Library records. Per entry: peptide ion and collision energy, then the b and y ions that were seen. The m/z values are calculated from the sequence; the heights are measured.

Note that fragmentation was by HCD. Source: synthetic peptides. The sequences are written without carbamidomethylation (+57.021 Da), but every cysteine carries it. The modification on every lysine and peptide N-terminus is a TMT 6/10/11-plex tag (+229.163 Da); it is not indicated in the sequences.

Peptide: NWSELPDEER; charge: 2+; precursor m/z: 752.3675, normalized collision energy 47
175.119: 100 y1
304.162: 65 y2
344.213: 77 b1
433.204: 47 y3
530.292: 22 b2
548.231: 4 y4
617.324: 27 b3
645.284: 10 y5
746.367: 32 b4
758.368: 7 y6
859.451: 3 b5
887.411: 1 y7
974.443: 2 y8

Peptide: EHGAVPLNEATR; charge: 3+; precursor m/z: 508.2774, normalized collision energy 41
175.119: 14 y1
248.639: 75 b2^2
276.167: 3 y2
277.150: 100 b3^2
312.669: 31 b4^2
347.204: 13 y3
359.213: 19 b1
362.203: 2 b5^2
400.717: 4 y7^2
476.246: 6 y4
496.272: 9 b2
553.293: 41 b3
590.289: 36 y5
624.330: 49 b4
703.373: 26 y6
723.399: 10 b5
800.426: 53 y7
899.495: 2 y8

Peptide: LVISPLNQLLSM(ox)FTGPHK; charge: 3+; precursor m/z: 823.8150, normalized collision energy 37
257.171: 13 y2^2
305.697: 17 y3^2
334.208: 16 y4^2
343.254: 25 b1
376.276: 54 y1
384.732: 13 y5^2
442.323: 35 b2
458.266: 9 y6^2
513.335: 20 y2
531.784: 5 y7^2
555.407: 51 b3
575.300: 8 y8^2
610.387: 42 y3
631.842: 3 y9^2
642.439: 100 b4
667.409: 58 y4
688.384: 3 y10^2
768.457: 46 y5
852.576: 57 b6
914.503: 4 y14^2
915.525: 31 y6
966.619: 33 b7
1062.560: 4 y7
1094.677: 27 b8
1149.592: 16 y8
1207.761: 13 b9
1262.677: 9 y9
1320.845: 7 b10

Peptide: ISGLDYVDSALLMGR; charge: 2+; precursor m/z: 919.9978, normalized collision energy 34
175.119: 23 y1
232.140: 9 y2
343.254: 68 b1
363.181: 10 y3
430.286: 23 b2
476.265: 10 y4
487.308: 17 b3
589.349: 4 y5
600.392: 16 b4
660.386: 5 y6
715.419: 72 b5
747.418: 100 y7
862.445: 11 y8
878.482: 19 b6
961.514: 8 y9
977.551: 9 b7
1092.578: 35 b8
1124.577: 41 y10
1179.609: 4 b9
1239.604: 10 y11
1250.647: 10 b10
1352.688: 3 y12
1363.731: 5 b11
1409.709: 6 y13
1476.815: 4 b12
1496.741: 23 y14

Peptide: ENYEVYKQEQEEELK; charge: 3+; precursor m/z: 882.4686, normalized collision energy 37
359.213: 91 b1
376.276: 80 y1
473.256: 79 b2
489.360: 40 y2
618.402: 15 y3
636.319: 42 b3
692.879: 8 b7^2
747.445: 9 y4
756.909: 5 b8^2
765.362: 100 b4
821.430: 6 b9^2
864.430: 30 b5
876.488: 5 y5
885.459: 3 b10^2

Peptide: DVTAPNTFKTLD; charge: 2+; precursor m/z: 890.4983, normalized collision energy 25
345.197: 33 b1
444.266: 36 b2
545.313: 32 b3
582.827: 3 y8^2
616.350: 79 b4
705.434: 7 y4
713.403: 1 b5
716.914: 44 b9^2
767.438: 36 b10^2
823.980: 100 b11^2
827.446: 3 b6
852.503: 5 y5
928.494: 5 b7
953.551: 2 y6
1067.593: 2 y7
1075.562: 3 b8
1164.646: 42 y8
1235.683: 9 y9
1336.731: 12 y10
1435.799: 3 y11

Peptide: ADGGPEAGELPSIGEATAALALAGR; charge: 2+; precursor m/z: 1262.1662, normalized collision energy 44
175.119: 24 y1
232.140: 8 y2
301.207: 32 b1
303.178: 12 y3
416.234: 100 b2
473.256: 33 b3
487.299: 15 y5
530.277: 48 b4
600.383: 9 y6
627.330: 12 b5
671.420: 11 y7
742.457: 12 y8
756.373: 59 b6
827.410: 31 b7
843.505: 7 y9
884.431: 31 b8
914.542: 24 y10
1013.474: 68 b9
1043.584: 5 y11
1100.606: 17 y12
1126.558: 31 b10
1213.690: 5 y13
1223.611: 2 b11
1300.722: 5 y14
1310.643: 4 b12
1397.775: 35 y15
1423.727: 1 b13
1510.859: 10 y16
1639.901: 2 y17
1696.923: 5 y18
1767.960: 5 y19
1994.055: 1 y21

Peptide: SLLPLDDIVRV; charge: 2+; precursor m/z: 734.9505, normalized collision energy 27
317.202: 21 b1
430.286: 23 b2
486.340: 87 y4
543.370: 100 b3
601.367: 97 y5
676.411: 49 b10^2
753.507: 8 b5
868.534: 77 b6
926.531: 61 y8
983.561: 63 b7
1039.615: 13 y9
1096.645: 12 b8
1152.699: 11 y10
1195.714: 7 b9

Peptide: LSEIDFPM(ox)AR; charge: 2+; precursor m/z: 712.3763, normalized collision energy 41
175.119: 35 y1
246.156: 16 y2
343.254: 28 b1
430.286: 14 b2
559.329: 45 b3
637.313: 4 y5
672.413: 13 b4
787.440: 100 b5
934.508: 18 b6
1031.561: 2 b7

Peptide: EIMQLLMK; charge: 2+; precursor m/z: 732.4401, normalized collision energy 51
359.213: 100 b1
376.276: 13 y1
472.297: 41 b2
507.316: 8 y2
603.337: 26 b3
731.396: 18 b4
844.480: 2 b5

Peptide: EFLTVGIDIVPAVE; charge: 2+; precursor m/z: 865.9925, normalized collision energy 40
148.060: 17 y1
247.129: 35 y2
318.166: 4 y3
359.213: 31 b1
415.219: 30 y4
506.281: 47 b2
514.287: 1 y5
619.365: 55 b3
720.413: 85 b4
819.481: 38 b5
876.503: 66 b6
989.587: 12 b7
1104.614: 100 b8
1217.698: 7 b9
1316.766: 1 b10

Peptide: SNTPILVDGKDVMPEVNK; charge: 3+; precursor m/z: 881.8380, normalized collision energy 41
317.202: 48 b1
376.276: 82 y1
431.245: 83 b2
490.319: 60 y2
532.293: 89 b3
589.387: 44 y3
718.430: 11 y4
742.430: 62 b5
787.952: 33 y10^2
799.961: 70 b11^2
815.482: 100 y5
845.466: 6 y11^2
849.496: 10 b12^2
855.514: 31 b6
946.523: 23 y6
951.542: 5 y13^2
954.582: 13 b7
1045.591: 12 y7
1056.611: 7 y15^2
1069.609: 26 b8
1160.618: 7 y8